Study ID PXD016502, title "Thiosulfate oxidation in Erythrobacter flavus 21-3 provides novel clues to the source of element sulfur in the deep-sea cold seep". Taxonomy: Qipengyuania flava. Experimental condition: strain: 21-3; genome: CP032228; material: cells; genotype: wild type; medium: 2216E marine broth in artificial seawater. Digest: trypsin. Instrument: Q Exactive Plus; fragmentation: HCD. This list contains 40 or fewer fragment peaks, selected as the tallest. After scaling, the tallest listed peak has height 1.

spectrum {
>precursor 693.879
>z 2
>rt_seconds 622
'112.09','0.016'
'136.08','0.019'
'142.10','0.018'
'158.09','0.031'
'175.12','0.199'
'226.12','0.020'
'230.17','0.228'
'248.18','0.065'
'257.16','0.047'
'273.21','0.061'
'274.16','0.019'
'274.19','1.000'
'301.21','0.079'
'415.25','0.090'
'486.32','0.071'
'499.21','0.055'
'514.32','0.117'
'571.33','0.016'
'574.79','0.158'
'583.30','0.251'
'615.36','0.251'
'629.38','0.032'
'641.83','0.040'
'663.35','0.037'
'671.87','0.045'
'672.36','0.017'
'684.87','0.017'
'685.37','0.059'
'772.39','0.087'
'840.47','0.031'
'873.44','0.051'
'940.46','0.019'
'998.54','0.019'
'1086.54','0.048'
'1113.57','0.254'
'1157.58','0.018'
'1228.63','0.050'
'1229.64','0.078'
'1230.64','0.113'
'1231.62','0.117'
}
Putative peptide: (+229.16)-ANVTPQSADVR (0.99)
Mods: a TMT 6/10/11-plex tag on the N-terminus
Chemical formula: C55[13C]4H100N17[15N]O20
Calculated monoisotopic mass: 1385.7466 Da
Cleavages seen: 8 of 10
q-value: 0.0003
From protein: 2,3,4,5-tetrahydropyridine-2,6-dicarboxylate N-succinyltransferase (dapD, A0A3T1CE20)
Location: 17-27
Residues whose order the peaks leave open: P5-Q6, S7-A8
Labelled peaks: 112.09 is imm. R-NH3, 158.09 is y1-NH3, 175.12 is y1, 226.12 is int PQ, 230.17 is cleaved tag, 257.16 is y2-NH3, 273.21 is a1, 274.19 is y2, 301.21 is b1, 415.25 is b2, 486.32 is a3, 499.21 is int PQSAD, 514.32 is b3, 615.36 is b4, 684.87 is precursor-H2O^2, 685.37 is precursor-NH3^2, 772.39 is y7, 840.47 is b6, 873.44 is y8, 998.54 is b8, 1086.54 is y10, 1113.57 is b9